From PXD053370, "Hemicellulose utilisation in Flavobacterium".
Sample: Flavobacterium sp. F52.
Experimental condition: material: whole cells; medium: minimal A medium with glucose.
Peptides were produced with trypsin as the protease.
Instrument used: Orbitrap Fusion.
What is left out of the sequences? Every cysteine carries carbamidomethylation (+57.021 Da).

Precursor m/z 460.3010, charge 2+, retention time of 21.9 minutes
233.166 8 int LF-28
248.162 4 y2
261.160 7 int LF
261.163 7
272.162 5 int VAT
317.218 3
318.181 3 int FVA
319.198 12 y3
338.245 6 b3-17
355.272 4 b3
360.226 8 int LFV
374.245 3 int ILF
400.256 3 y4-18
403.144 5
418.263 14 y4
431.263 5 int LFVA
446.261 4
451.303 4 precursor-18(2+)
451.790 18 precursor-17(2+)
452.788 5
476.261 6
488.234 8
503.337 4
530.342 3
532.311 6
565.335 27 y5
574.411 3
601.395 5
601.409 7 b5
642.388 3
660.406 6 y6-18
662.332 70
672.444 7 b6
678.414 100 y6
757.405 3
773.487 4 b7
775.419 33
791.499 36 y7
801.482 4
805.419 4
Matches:
1. KILFVATK [0.99]
Error: -3.0 ppm | Bonds covered: 7 of 7 | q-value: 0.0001